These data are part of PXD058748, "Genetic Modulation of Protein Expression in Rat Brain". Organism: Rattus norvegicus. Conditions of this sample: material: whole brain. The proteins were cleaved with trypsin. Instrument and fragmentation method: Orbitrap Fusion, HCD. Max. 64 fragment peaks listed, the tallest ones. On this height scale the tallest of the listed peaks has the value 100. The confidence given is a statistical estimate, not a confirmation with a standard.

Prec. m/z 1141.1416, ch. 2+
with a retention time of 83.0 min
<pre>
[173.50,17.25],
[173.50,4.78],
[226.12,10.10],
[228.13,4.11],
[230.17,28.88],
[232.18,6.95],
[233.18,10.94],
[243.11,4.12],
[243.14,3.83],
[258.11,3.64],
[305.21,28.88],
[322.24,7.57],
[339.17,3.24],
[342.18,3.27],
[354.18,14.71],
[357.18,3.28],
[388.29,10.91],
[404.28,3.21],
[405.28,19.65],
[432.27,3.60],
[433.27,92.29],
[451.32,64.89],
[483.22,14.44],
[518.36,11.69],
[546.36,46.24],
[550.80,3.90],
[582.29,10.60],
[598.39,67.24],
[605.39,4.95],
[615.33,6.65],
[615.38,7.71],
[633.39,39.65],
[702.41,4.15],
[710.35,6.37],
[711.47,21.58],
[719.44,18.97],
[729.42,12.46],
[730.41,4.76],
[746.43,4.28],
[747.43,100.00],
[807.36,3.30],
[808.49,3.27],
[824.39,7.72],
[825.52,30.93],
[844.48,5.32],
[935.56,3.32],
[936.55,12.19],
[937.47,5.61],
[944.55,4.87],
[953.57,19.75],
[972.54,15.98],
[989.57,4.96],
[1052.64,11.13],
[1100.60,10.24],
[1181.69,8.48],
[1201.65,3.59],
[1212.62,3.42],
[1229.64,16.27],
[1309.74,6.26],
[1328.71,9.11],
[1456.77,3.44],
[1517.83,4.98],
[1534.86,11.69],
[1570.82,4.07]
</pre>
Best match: (+304.21)-QLSNPQQEVQNIFK(+304.21)
Confidence in the match: firm
Modifications: a TMTpro tag on the N-terminus and a TMTpro tag on K14
Elemental formula: C89[13C]14H167N23[15N]4O30
Calculated mass: 2280.2723 Da
Mass error: -1.6 ppm
Backbone bonds with an ion: 13 of 13
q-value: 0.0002
Protein match: AP-2 complex subunit alpha-2 (Ap2a2, P18484)
Organism: Rattus norvegicus
Marked peaks: [(451.32, "y1"), (598.39, "y2"), (711.47, "y3"), (825.52, "y4"), (953.57, "y5"), (1052.64, "y6"), (1181.69, "y7"), (1309.74, "y8"), (1534.86, "y10"), (433.27, "b1"), (546.36, "b2"), (633.39, "b3"), (747.43, "b4"), (844.48, "b5"), (972.54, "b6"), (1100.60, "b7"), (1229.64, "b8"), (1328.71, "b9"), (1456.77, "b10"), (1570.82, "b11"), (808.49, "y4-NH3"), (936.55, "y5-NH3"), (1517.83, "y10-NH3"), (615.38, "b3-H2O"), (729.42, "b4-H2O"), (730.41, "b4-NH3"), (1212.62, "b8-NH3"), (405.28, "a1"), (518.36, "a2"), (605.39, "a3"), (719.44, "a4"), (944.55, "a6"), (1201.65, "a8"), (226.12, "int. PQ"), (228.13, "int. VQ"), (243.11, "int. QN"), (258.11, "int. QE"), (339.17, "int. QEV-H2O"), (342.18, "int. VQN"), (354.18, "int. PQQ"), (357.18, "int. QEV"), (483.22, "int. PQQE"), (582.29, "int. PQQEV"), (710.35, "int. PQQEVQ"), (305.21, "tag ion")]